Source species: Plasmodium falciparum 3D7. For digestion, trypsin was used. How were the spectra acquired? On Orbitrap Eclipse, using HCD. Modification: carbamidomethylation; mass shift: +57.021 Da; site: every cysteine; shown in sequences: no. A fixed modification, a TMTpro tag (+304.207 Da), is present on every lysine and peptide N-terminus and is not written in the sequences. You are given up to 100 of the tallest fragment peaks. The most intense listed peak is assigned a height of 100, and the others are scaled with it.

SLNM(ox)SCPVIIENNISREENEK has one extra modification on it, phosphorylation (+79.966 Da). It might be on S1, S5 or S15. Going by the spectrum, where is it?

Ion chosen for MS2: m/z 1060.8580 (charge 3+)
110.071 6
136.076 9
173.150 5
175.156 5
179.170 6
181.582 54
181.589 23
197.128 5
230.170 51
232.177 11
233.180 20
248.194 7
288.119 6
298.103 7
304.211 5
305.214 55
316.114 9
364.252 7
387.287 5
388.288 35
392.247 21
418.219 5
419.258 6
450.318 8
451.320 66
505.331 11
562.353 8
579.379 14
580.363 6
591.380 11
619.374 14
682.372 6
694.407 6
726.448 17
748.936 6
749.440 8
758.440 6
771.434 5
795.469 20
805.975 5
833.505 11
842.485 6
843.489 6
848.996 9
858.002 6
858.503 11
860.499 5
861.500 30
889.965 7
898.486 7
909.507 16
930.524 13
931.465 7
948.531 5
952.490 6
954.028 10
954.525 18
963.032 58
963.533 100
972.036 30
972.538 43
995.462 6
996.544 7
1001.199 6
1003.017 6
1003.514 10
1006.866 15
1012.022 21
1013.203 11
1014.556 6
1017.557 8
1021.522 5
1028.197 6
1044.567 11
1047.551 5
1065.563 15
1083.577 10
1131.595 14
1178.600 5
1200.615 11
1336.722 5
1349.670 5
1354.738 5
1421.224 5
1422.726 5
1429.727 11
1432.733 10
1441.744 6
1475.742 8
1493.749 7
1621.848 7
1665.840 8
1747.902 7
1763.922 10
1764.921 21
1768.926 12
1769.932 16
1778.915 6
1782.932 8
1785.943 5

The site is S5: SLNM(ox)S(ph)CPVIIENNISREENEK. Putting the modification on S5 matches b1 at 392.247, b2 at 505.331 and b3 at 619.374; putting it on S1 does not. Putting the modification on S5 matches y12++ at 889.965, y15++ at 1044.567 and y11 at 1665.840; putting it on S15 does not.

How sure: confident
What each peak is: y1 = 451.320, cleaved tag = 305.214, b1 = 392.247, b3 = 619.374, a3 = 591.380, b2 = 505.331, y15++ = 1044.567, y2-H2O = 562.353, y11 = 1665.840, a1 = 364.252, y12++ = 889.965, y3 = 694.407, b6-H3PO4 = 995.462, y12 = 1778.915, y5 = 952.490, y2 = 580.363, parent-H3PO4+++ = 1028.197, y7-NH3 = 1178.600